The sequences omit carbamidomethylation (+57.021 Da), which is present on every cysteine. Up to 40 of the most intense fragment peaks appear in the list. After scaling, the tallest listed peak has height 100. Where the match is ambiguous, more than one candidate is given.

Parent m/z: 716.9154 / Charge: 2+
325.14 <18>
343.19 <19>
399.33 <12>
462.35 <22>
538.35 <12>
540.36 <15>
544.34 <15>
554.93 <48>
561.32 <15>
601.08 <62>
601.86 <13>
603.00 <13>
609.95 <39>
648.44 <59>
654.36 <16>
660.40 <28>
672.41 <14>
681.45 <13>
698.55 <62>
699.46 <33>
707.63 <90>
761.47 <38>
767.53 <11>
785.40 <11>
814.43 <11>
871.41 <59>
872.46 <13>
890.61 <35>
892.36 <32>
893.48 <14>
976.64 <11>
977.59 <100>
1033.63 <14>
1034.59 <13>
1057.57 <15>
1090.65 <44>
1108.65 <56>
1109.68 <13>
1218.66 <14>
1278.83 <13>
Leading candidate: LTQLSEISVAHVK[Label:13C(6)15N(2)]
Probability: 95%
Elemental formula: C57[13C]6H109N15[15N]2O20; Mass error: -1.0 ppm; Matched intensity: 53%; Bonds covered: 10 of 12; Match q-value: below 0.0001; Protein: 5'-methylthioadenosine/S-adenosylhomocysteine nucleosidase (mtnN, A6QHE1); Residues: 19-31; Measured neutral mass: 1431.816 Da
Fragment assignments: 462.35 [y4], 561.32 [y5], 648.44 [y6], 761.47 [y7], 890.61 [y8], 977.59 [y9], 1090.65 [y10], 1218.66 [y11], 609.95 [y11^2+], 660.40 [y12^2+], 343.19 [b3], 672.41 [b6], 785.40 [b7], 1278.83 [b12], 544.34 [y5-NH3], 325.14 [b3-H2O], 654.36 [b6-H2O], 767.53 [b7-H2O], 707.63 [parent-H2O^2+]

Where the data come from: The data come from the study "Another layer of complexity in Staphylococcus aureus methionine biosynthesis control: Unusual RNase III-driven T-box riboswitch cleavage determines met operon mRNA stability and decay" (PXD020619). The specimen is from Staphylococcus aureus subsp. aureus str. Newman. Conditions of this sample: strain: Newman; material: cells; medium: chemically defined medium without methionine; treatment: methionine addition after methionine deprivation; dose: 10 mM methionine. Protease used: trypsin. Fragment m/z values are accurate only to about 0.5.